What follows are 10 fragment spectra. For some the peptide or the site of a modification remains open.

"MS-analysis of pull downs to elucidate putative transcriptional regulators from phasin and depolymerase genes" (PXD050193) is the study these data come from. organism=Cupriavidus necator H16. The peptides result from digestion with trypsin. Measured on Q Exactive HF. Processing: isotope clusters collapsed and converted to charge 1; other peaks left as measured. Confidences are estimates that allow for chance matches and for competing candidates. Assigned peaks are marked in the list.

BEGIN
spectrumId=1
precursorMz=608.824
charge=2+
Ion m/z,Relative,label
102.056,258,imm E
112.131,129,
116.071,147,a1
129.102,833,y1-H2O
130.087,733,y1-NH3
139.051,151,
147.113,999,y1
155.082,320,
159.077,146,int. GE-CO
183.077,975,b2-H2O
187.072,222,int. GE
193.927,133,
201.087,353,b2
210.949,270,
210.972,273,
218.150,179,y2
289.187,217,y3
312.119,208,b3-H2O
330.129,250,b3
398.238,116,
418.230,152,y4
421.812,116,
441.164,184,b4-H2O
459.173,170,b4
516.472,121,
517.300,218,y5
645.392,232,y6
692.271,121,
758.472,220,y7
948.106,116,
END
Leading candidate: (+42.01)-TGEEIKVEAAK, high, 90%
Protein match: DNA-binding protein HU family (hupB2, Q0K5I0)
Order not fixed by the main ion series: T1-G2

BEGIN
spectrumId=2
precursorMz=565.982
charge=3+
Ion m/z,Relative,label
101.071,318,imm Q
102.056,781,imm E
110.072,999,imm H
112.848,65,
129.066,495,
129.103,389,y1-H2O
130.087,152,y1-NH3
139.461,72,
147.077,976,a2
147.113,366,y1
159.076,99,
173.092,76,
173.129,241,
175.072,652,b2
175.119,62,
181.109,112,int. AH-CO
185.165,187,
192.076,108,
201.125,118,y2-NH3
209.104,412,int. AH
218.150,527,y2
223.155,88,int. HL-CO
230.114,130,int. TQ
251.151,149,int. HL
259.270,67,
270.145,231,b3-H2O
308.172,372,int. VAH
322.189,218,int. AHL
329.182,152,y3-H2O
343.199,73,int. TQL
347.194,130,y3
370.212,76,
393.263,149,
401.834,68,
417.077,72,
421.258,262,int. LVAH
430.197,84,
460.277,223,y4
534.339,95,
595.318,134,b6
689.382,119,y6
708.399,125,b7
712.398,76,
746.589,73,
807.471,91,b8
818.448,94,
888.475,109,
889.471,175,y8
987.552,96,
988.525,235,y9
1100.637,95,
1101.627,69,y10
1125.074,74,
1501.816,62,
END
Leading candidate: SSLVAHLVAQ(+0.98)TQLEAK, high, 85% / SSLVAHLVAQTQ(+0.98)LEAK, very low, 5% / SSLVAHLVAQTQLEAK selected as M+1, very low, 5%
Protein match: DNA-binding protein (H16_B1248, Q0K1T6)
Order not fixed by the main ion series: L3-H6, A9-Q10, T11-Q12

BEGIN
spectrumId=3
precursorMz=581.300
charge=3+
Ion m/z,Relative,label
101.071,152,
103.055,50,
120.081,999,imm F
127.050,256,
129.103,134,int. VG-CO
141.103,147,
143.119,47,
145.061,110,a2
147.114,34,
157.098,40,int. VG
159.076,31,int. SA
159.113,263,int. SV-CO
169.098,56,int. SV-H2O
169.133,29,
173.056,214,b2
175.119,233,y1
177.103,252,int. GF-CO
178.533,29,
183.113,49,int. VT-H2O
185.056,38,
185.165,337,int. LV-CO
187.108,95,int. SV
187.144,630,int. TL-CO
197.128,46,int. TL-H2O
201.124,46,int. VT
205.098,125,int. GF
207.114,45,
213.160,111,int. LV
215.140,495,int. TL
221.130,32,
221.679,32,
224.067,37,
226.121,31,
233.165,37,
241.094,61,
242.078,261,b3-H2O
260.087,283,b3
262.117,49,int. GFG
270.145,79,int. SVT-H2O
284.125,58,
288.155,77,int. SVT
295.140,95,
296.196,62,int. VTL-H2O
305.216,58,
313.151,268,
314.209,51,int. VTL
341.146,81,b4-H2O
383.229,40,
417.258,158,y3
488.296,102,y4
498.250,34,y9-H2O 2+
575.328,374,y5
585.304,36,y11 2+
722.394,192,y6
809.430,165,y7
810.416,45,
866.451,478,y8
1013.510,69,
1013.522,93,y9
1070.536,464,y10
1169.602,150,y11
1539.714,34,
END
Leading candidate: GDSVTLVGFGSFSAGK(+57.02)R, moderate, 75%

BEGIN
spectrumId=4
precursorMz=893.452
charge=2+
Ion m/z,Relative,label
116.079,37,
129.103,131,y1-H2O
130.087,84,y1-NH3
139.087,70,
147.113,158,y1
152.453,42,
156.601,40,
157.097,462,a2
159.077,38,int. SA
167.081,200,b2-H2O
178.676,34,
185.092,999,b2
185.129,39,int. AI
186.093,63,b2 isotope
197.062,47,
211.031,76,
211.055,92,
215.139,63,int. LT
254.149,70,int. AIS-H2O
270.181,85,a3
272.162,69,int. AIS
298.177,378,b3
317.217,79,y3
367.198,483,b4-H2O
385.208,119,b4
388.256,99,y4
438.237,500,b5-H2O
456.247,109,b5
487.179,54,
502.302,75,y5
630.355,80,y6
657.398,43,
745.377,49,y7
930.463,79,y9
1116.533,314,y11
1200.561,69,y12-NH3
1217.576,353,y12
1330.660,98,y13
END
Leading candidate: (+42.01)-AAISALTGENADQNAGIK, high, 90%
Protein match: Chaperonin GroEL (groEL, Q0KDR7)
Order not fixed by the main ion series: A1-A2, G8-E9, N10-A11, G16-I17

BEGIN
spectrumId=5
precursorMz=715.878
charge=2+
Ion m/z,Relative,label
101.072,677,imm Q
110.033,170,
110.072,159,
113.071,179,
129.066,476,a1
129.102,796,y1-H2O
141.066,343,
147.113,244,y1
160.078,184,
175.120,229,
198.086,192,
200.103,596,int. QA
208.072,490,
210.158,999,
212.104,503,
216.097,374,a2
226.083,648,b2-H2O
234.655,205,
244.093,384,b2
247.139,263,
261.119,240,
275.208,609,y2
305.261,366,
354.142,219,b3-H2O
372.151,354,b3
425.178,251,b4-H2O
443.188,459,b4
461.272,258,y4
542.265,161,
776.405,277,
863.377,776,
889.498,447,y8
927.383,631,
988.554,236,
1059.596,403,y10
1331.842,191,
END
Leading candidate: (+42.01)-NSQAVIDSIADKK, high, 85%
Protein match: Small ribosomal subunit protein bS20 (rpsT, Q0K781)
Order not fixed by the main ion series: N1-S2, I6-I9, A10-D11

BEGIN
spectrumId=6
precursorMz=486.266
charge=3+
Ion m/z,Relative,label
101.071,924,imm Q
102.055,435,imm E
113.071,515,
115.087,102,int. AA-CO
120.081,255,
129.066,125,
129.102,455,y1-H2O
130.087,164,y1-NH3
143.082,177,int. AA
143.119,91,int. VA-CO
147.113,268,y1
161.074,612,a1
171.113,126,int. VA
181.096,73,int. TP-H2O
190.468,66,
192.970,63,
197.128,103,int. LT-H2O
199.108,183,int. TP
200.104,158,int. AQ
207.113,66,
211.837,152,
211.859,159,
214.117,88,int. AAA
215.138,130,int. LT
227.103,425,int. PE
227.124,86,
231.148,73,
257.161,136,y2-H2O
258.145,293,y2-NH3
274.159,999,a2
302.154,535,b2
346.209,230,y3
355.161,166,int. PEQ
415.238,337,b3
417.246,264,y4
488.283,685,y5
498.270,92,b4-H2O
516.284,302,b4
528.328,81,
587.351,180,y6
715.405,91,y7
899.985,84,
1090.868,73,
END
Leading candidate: (+57.02)-MILTPEQVAAAQK, moderate, 70%

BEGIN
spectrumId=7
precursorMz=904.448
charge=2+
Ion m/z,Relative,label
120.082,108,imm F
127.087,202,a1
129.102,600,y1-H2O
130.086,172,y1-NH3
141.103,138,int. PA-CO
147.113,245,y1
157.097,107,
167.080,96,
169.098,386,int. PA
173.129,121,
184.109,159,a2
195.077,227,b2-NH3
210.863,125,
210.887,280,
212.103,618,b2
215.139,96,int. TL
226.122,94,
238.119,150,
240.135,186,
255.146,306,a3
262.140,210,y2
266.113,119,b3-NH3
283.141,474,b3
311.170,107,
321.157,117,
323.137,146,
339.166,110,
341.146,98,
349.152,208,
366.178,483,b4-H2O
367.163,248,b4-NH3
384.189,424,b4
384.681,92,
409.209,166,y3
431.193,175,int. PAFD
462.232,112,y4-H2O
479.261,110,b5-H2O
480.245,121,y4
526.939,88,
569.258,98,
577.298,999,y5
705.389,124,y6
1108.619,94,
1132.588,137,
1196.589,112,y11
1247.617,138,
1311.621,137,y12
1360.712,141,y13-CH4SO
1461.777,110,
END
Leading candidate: (+26.02)-QGATLDSM(+15.99)SGLKPAFDK, high, 90%
Protein match: Acetyl-CoA acetyltransferase (phaA, P14611)
Order not fixed by the main ion series: Q1-G2, S7-L11

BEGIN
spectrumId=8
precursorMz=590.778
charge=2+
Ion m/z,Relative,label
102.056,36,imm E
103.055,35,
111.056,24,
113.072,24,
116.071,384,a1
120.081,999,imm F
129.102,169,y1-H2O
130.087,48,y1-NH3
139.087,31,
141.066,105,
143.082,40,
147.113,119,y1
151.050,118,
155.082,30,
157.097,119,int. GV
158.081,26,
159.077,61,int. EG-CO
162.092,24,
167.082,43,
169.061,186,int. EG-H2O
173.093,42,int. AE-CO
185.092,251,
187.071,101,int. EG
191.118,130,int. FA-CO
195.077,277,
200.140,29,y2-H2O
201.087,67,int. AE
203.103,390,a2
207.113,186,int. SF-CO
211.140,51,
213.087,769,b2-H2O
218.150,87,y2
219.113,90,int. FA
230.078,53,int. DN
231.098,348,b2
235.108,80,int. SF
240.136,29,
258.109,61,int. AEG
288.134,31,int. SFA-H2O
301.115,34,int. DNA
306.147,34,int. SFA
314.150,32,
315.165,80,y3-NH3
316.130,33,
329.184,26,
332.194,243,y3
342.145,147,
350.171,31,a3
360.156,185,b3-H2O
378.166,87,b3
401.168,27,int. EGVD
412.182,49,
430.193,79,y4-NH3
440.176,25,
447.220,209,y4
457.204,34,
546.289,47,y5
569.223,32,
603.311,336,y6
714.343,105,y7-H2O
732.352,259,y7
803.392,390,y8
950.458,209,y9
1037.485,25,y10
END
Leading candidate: (+42.01)-TSFAEGVDNAK, high, 90%
Protein match: Phasin (phaP1, Q0KBV4)
Order not fixed by the main ion series: none

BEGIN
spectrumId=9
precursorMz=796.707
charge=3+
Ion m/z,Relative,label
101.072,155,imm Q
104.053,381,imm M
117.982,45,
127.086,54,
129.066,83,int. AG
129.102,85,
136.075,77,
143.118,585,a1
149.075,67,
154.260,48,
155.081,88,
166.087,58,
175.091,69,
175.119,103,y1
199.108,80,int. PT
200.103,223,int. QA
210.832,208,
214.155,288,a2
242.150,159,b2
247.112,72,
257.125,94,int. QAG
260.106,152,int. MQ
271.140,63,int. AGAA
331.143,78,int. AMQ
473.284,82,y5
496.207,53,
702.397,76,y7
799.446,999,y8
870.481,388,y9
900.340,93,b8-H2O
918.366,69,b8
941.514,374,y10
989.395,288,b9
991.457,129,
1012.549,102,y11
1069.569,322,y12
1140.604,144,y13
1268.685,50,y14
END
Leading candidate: (+57.02)-LADDC(+57.02)QSAAMQAGAAAPTQAGGLR, low, 60%

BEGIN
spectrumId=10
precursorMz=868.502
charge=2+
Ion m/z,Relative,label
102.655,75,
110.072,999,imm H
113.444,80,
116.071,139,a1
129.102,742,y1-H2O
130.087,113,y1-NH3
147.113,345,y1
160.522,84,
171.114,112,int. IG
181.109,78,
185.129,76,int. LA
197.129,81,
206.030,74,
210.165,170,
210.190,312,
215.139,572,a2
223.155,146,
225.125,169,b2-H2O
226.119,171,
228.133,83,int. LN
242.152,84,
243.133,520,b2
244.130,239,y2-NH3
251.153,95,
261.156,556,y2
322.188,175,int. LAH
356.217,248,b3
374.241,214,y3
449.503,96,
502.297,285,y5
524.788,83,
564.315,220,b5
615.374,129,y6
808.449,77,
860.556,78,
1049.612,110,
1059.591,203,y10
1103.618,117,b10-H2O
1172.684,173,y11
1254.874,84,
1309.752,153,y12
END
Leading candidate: (+42.01)-TVLAHLETTIIGALNK, high, 85%
Protein match: DNA-binding protein (H16_B1248, Q0K1T6)
Order not fixed by the main ion series: T1-V2, E7-I10, G12-A13